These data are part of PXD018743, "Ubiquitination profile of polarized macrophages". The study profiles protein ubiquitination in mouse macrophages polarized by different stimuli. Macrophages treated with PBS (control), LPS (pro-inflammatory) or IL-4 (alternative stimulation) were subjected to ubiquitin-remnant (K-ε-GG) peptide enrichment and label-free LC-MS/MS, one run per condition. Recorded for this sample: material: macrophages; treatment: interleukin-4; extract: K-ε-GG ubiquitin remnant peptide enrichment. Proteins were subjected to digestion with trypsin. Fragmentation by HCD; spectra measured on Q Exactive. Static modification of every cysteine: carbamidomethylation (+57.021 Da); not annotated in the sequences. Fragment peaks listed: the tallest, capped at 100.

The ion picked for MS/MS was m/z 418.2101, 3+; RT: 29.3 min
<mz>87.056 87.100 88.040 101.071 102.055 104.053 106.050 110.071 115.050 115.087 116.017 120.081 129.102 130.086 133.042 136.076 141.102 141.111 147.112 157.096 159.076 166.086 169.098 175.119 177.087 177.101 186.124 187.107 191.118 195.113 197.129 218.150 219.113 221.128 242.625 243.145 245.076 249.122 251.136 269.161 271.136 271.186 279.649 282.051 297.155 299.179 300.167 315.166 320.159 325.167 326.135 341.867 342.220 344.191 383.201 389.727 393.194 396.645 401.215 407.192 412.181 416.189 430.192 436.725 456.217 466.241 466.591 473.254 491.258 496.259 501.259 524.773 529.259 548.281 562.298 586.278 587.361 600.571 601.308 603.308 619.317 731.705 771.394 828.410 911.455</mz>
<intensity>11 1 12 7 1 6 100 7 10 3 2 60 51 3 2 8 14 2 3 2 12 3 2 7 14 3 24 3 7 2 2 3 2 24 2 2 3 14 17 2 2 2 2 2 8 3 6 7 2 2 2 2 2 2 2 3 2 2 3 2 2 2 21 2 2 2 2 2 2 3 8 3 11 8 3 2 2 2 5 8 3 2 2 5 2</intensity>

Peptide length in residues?
Peptide length = 11 residues.

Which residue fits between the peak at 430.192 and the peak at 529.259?
Measured gap 99.067 versus residue mass 99.068: a match to valine (V).

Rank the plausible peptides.
GKEDVGK(gg)TFAS
Probability: 0.99
Alternative assignments: none

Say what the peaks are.
88.040 [y1-H2O]; 102.055 [imm. E]; 106.050 [y1]; 120.081 [imm. F]; 129.102 [VG-CO internal]; 157.096 [VG internal]; 159.076 [y2-H2O]; 169.098 [b2-NH3]; 177.087 [y2]; 186.124 [b2]; 191.118 [FA-CO internal]; 219.113 [FA internal]; 221.128 [TF-CO internal]; 245.076 [ED internal]; 249.122 [TF internal]; 297.155 [b3-H2O]; 300.167 [GK(gg) internal]; 315.166 [b3]; 320.159 [TFA internal]; 325.167 [y5-H2O++]; 344.191 [K(gg)T internal]; 383.201 [GK(gg)T-H2O internal]; 401.215 [GK(gg)T internal]; 407.192 [y4-H2O]; 412.181 [b4-H2O]; 430.192 [b4]; 491.258 [K(gg)TF internal]; 529.259 [b5]; 548.281 [GK(gg)TF internal]; 562.298 [K(gg)TFA internal]; 586.278 [b6]; 828.410 [b7]; 911.455 [b8-H2O]

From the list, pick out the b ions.
b2, b3, b4, b5, b6 and b7.

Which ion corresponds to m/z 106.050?
At m/z 106.050: y1, corresponding to the last residue (S), charge 1+.

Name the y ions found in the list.
y1 and y2.

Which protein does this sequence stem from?
Protein RER1 (Rer1, Q9CQU3), residues 186 to 196.